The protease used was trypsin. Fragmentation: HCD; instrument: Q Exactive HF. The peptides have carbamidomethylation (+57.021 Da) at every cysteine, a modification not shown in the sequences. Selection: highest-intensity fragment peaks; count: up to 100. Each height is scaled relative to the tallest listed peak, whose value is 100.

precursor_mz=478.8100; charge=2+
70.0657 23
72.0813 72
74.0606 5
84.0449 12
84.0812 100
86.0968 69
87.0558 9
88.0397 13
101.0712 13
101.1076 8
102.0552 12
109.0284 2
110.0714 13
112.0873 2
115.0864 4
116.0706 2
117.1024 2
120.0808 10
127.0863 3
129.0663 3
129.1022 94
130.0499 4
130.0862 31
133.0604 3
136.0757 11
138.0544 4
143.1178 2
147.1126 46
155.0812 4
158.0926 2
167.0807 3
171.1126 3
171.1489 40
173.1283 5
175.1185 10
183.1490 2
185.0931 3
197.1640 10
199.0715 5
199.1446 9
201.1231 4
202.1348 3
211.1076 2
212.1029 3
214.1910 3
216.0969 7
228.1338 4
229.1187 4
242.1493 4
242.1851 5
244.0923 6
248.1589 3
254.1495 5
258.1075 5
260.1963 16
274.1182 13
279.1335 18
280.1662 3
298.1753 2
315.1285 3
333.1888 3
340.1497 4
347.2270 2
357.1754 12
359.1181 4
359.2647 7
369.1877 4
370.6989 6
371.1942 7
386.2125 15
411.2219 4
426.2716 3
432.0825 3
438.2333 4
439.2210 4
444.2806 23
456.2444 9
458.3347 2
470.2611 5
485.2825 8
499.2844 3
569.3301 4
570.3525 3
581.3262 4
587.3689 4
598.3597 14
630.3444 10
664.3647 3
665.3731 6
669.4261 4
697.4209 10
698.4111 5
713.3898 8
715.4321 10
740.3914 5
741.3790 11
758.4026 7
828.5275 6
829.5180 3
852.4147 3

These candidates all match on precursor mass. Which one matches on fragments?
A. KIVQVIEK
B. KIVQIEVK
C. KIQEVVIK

KIQEVVIK (C). Matches (b and y ions) = 4 for A, 4 for B and 11 for C.

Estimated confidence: 0.99
Matched peaks:
  147.1126 y1
  260.1963 y2
  359.2647 y3
  458.3347 y4
  587.3689 y5
  715.4321 y6
  828.5275 y7
  242.1851 b2
  499.2844 b4
  598.3597 b5
  697.4209 b6
  129.1022 y1-H2O
  130.0862 y1-NH3
  570.3525 y5-NH3
  698.4111 y6-NH3
  581.3262 b5-NH3
  101.1076 a1
  214.1910 a2
  669.4261 a6
  357.1754 int(QEV)
  371.1942 int(IQE)
  456.2444 int(QEVV)
  470.2611 int(IQEV)
  72.0813 imm V
  84.0449 imm E-H2O
  84.0812 imm K-NH3
  86.0968 imm L/I
  101.0712 imm Q
  102.0552 imm E